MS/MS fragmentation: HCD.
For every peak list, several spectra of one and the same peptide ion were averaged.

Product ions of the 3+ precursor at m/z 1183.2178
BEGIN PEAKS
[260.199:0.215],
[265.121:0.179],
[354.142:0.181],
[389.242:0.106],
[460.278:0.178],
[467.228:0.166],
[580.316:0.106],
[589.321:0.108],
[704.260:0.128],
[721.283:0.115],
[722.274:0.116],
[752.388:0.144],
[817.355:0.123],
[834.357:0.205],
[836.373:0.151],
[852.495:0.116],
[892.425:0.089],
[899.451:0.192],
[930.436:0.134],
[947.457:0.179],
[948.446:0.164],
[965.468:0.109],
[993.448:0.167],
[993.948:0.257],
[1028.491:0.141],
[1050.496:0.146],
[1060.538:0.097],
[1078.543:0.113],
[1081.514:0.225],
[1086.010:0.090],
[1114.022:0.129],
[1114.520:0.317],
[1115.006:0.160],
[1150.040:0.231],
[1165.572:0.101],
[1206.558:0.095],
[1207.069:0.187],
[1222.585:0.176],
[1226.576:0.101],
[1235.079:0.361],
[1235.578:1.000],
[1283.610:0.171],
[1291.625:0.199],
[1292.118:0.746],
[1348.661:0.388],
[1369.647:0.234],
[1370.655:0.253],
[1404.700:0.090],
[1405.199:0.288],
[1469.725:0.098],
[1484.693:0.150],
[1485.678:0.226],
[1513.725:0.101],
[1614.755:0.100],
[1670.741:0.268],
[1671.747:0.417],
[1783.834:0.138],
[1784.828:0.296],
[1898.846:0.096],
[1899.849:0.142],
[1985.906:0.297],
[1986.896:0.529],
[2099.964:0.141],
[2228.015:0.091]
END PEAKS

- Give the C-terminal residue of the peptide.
  Lysine [K].

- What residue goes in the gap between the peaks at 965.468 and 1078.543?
  A difference of 113.075 is observed; it matches leucine or isoleucine (L/I), residue mass 113.084.

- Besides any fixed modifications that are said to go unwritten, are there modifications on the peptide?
  Yes (deamidation on N12).

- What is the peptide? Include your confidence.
  TYGSNSELLLGN[+0.9840]AGAISDLGEDFGHEFYEAELK
Match confidence: 99%

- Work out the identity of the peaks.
  y23++ at 1235.578, y24++ at 1292.118, y17 M+1 at 1986.896, y14 M+1 at 1671.747, y25++ at 1348.661, y20++ M+1 at 1114.520, y17 at 1985.906, y26++ at 1405.199, y14 at 1670.741, y17++ M+1 at 993.948, y11 M+1 at 1370.655, y11 at 1369.647, y12 M+1 at 1485.678, y2 at 260.199, b8-H2O at 834.357, y7 at 899.451, y22++ at 1207.069, b9-H2O at 947.457, b2 at 265.121, y4 at 460.278, y10 at 1222.585, y24-NH3++ at 1283.610, y17++ at 993.448, b9-NH3 at 948.446, y20++ M+2 at 1115.006, y12 at 1484.693, y6 at 752.388, y16 M+1 at 1899.849, y8 at 1028.491, y15 at 1783.834, y20++ at 1114.022, b7-NH3 at 722.274, b7-H2O at 721.283, b10 at 1078.543, b9 at 965.468, y5 at 589.321, y3 at 389.242, y9 at 1165.572, y23-H2O++ at 1226.576, y27++ at 1469.725, b10-H2O at 1060.538, y16 at 1898.846, y15++ at 892.425

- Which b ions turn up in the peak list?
  b2, b9 and b10.